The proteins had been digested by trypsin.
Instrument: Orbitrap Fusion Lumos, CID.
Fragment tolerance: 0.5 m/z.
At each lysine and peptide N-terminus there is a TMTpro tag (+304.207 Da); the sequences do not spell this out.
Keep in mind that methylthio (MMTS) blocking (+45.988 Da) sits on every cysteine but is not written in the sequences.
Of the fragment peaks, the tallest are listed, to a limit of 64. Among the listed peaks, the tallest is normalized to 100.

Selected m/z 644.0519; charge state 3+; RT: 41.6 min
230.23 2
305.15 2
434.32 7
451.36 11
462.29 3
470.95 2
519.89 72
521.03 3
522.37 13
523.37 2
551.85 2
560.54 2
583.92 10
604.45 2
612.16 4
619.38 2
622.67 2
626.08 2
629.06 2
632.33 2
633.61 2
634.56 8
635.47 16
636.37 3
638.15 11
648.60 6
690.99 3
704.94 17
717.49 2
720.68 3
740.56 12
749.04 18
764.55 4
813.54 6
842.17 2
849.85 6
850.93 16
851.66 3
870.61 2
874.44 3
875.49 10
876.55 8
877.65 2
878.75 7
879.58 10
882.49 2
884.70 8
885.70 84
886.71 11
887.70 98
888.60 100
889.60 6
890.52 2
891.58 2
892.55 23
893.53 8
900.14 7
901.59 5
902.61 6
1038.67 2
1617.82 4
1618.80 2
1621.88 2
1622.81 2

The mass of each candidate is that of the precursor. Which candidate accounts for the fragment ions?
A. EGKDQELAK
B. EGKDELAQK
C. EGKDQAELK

Answer: A

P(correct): 99%
Interpreted peaks:
ion	m/z
y_1+	451.36
b_3++	462.29
b_4++	519.89
y_2+	522.37
y_2+ 13C	523.37
b_5++	583.92
y_3+	635.47
y_3+ 13C	636.37
parent-H2O+++	638.15
b_6++	648.60
b_7++	704.94
y_7++	720.68
b_8++	740.56
y_8++	749.04
y_4+	764.55
y_5-NH3+	875.49
y_5+	892.55
y_5+ 13C	893.53
b_4+	1038.67